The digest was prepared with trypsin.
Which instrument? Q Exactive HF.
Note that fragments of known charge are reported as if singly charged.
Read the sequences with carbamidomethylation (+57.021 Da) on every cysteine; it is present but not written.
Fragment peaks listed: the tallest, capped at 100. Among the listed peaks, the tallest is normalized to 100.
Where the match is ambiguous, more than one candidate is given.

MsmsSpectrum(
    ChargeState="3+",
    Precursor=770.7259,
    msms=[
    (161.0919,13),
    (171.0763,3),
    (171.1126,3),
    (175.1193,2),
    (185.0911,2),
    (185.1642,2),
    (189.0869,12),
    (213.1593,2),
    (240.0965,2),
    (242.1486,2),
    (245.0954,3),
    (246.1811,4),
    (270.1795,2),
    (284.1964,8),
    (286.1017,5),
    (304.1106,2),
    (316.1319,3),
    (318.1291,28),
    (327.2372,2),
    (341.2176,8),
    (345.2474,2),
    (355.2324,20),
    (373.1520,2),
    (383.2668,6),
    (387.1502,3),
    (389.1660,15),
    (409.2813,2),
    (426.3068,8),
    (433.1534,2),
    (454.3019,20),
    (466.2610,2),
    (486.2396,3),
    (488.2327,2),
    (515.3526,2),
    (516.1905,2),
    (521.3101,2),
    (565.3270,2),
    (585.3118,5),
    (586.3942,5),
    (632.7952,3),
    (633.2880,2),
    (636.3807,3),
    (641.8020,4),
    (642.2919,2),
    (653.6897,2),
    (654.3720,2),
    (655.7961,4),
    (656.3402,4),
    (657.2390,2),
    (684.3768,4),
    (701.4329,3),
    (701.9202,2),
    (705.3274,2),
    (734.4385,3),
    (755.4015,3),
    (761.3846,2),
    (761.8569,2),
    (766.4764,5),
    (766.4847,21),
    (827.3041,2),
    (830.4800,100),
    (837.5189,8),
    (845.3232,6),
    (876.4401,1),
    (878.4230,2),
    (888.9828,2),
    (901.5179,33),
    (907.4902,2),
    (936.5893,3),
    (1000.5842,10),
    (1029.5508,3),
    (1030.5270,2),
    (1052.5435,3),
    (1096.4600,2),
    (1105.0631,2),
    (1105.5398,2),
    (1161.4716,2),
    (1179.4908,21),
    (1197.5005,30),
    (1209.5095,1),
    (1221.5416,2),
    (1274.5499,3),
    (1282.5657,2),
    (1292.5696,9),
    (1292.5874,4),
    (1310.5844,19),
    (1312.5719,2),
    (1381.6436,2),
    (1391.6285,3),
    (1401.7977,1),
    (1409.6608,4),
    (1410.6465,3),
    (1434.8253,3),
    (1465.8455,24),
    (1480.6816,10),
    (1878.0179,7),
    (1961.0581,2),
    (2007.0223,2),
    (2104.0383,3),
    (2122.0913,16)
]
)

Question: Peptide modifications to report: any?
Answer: Yes, the peptide bears formylation on S3 and oxidation on M17.

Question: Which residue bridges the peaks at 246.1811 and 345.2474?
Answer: Gap of 99.0663 observed, consistent with residue mass 99.0684 for valine (V).

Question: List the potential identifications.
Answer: TSS[+27.9949]ETSSHPPGTIVAPM[+15.9949]AGLVVK [0.85]; none of these [0.15]

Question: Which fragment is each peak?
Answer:
ion	m/z
a2	161.0919
b2-H2O	171.0763
VA internal	171.1126
IV-CO internal	185.1642
b2	189.0869
IV internal	213.1593
AGL internal	242.1486
PM[+15.9949] internal	245.0954
y2	246.1811
GLV internal	270.1795
IVA internal	284.1964
b3-H2O	286.1017
b3	304.1106
APM[+15.9949] internal	316.1319
ETS internal	318.1291
y3-H2O	327.2372
AGLV internal	341.2176
y3	345.2474
PM[+15.9949]AG internal	373.1520
b4	433.1534
PM[+15.9949]AGL internal	486.2396
y5	515.3526
b5-H2O	516.1905
y6	586.3942
y13²⁺	636.3807
b13²⁺	655.7961
b14²⁺	705.3274
y8-CH4SO	766.4847
b8-H2O	827.3041
y8	830.4800
y9-CH4SO	837.5189
b8	845.3232
y18²⁺	888.9828
y9	901.5179
y10-CH4SO	936.5893
y10	1000.5842
y21-H2O²⁺	1052.5435
b11	1096.4600
y22²⁺	1105.0631
b12-H2O	1179.4908
b12	1197.5005
b13-H2O	1292.5696
b13	1310.5844
b14-H2O	1391.6285
b14	1409.6608
y15	1465.8455
b15	1480.6816
y19	1878.0179
y20	2007.0223
y21-H2O	2104.0383
y21	2122.0913

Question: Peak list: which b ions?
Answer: b2, b3, b4, b8, b11, b12, b13, b14 and b15.

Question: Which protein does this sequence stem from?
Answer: Methylcrotonoyl-CoA carboxylase subunit alpha, mitochondrial (MCCA, Q42523), residues 655 to 677; number of other genes with the same peptide: 2.

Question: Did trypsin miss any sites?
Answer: The peptide contains none.